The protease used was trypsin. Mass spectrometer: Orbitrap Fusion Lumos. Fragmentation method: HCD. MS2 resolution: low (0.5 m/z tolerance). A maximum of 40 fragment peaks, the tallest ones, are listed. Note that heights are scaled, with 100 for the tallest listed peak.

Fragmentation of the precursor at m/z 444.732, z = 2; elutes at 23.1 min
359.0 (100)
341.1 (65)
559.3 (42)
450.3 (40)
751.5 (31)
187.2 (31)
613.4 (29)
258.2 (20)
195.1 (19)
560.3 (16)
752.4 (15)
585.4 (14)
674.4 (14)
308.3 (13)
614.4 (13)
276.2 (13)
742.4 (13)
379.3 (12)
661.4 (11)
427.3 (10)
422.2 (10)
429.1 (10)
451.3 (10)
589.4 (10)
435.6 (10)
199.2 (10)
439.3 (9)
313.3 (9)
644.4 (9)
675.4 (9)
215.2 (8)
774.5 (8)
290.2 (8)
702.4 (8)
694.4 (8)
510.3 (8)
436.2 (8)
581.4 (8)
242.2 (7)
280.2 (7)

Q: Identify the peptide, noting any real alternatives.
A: HGLAAYEK
How sure: secure, 99%

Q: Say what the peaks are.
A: 276.2 = y2 | 439.3 = y3 | 510.3 = y4 | 581.4 = y5 | 694.4 = y6 | 751.5 = y7 | 195.1 = b2 | 308.3 = b3 | 379.3 = b4 | 450.3 = b5 | 613.4 = b6 | 742.4 = b7 | 258.2 = y2-H2O | 422.2 = y3-NH3 | 290.2 = b3-H2O | 280.2 = a3 | 585.4 = a6 | 451.3 = b5 isotope | 614.4 = b6 isotope | 752.4 = y7 isotope

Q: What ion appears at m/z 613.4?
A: Ion: b6. m/z: 613.4. Corresponds to the first 6 residues (HGLAAY), charge 1+.

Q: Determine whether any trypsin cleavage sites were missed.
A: Zero.

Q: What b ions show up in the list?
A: b2, b3, b4, b5, b6 and b7.